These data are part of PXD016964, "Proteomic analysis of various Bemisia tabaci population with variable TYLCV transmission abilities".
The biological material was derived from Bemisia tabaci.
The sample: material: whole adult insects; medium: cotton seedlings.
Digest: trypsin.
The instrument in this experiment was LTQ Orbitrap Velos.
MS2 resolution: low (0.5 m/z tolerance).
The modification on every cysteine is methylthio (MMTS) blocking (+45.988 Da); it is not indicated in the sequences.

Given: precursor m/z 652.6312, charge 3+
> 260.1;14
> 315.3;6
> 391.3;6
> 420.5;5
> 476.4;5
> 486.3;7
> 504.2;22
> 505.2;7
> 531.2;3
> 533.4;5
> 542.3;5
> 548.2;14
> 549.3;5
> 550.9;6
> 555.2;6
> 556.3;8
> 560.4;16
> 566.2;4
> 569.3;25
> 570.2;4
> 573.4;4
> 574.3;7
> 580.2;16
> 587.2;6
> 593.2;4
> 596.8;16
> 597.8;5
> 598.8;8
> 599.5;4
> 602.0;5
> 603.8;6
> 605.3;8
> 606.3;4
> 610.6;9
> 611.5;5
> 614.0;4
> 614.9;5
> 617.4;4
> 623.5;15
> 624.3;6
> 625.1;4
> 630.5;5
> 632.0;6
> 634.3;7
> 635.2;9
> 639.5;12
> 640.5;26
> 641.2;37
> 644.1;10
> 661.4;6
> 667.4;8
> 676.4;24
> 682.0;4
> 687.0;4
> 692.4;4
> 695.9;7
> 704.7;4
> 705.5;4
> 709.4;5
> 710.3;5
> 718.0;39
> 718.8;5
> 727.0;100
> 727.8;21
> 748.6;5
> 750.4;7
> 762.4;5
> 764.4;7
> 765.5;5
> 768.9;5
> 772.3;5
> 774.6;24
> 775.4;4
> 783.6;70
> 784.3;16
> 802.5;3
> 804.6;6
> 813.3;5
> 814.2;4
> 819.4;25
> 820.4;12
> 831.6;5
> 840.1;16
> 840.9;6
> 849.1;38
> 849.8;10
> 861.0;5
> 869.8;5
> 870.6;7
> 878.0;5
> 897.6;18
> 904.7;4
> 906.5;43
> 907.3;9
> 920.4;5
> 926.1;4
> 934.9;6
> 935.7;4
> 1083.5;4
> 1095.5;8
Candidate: SGDMLTMHYTGTLQDGTK
Chance of being right: 99%
Mods: none; Molecular formula: C81H130N22O30S2; Calculated mass: 1954.8765 Da; Matched intensity: 46%; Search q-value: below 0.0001; Protein's organism: Bemisia tabaci; Neutral mass: 1954.872 Da
What each peak is:
- y5+, 548.2
- y6+, 661.4
- y7+, 762.4
- y8+, 819.4
- y9+, 920.4
- y10+, 1083.5
- y11++, 610.6
- y12++, 676.4
- y13++, 727.0
- y14++, 783.6
- y15++, 849.1
- y16++, 906.5
- b3+, 260.1
- b5+, 504.2
- b6+, 605.3
- b10++, 569.3
- y12-H2O++, 667.4
- y14-H2O++, 774.6
- b12-H2O++, 639.5
- b10-H2O++ or y15-H2O+++, 560.4
- b5+ isotope, 505.2
- y5+ isotope, 549.3
- b6+ isotope, 606.3
- y8+ isotope, 820.4